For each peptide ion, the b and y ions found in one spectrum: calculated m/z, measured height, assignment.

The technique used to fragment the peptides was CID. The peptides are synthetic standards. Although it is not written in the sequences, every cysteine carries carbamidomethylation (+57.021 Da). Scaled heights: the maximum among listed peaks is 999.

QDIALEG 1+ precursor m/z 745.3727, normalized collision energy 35
244.093	30	b(2)
318.166	30	y(3)
357.177	180	b(3)
389.203	30	y(4)
428.214	310	b(4)
502.287	70	y(5)
541.298	779	b(5)
670.341	999	b(6)

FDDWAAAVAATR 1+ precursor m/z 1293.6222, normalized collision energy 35
588.346	10	y(6)
659.383	10	y(7)
730.421	10	y(8)
777.320	30	b(7)
876.389	20	b(8)
916.500	999	y(9)
947.426	20	b(9)
1031.527	759	y(10)

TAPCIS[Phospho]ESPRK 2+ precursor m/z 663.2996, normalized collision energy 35
400.267	40	y(3)
430.175	10	b(4)
487.299	60	y(4)
528.731	949	y(8)^2+
543.260	20	b(5)
577.257	999	y(9)^2+
590.247	10	b(10)^2+
616.341	60	y(5)
783.340	30	y(6)
839.300	10	b(7)
896.424	10	y(7)
926.333	10	b(8)
1056.454	20	y(8)
1153.507	30	y(9)
1179.486	10	b(10)